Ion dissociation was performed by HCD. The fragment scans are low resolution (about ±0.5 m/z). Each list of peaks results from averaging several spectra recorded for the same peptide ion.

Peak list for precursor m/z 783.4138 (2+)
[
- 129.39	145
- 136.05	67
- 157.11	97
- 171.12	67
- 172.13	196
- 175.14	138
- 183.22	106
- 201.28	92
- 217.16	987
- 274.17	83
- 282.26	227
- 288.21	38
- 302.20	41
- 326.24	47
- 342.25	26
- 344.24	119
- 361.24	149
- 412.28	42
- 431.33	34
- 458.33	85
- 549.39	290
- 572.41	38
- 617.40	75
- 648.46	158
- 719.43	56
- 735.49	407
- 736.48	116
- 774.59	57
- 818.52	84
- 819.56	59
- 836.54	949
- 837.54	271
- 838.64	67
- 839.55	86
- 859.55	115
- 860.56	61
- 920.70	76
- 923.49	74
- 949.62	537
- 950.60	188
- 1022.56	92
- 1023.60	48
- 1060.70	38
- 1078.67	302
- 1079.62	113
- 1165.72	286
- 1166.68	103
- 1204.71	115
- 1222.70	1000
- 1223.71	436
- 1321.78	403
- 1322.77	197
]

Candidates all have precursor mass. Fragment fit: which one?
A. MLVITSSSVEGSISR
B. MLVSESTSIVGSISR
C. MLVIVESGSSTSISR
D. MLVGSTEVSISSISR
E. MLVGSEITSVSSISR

E; MLVGSEITSVSSISR.

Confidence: firm
Interpreted peaks: y1-H2O = 157.11, y1 = 175.14, a2 = 217.16, b3-H2O = 326.24, b3 = 344.24, y5 = 549.39, b6 = 617.40, y6 = 648.46, y7 = 735.49, y7 isotope = 736.48, p-H2O(2+) = 774.59, y8-H2O = 818.52, y8 = 836.54, y8 isotope = 837.54, y9 = 949.62, y9 isotope = 950.60, y10-H2O = 1060.70, y10 = 1078.67, y10 isotope = 1079.62, y11 = 1165.72, y11 isotope = 1166.68, y12-H2O = 1204.71, y12 = 1222.70, y12 isotope = 1223.71, y13 = 1321.78, y13 isotope = 1322.77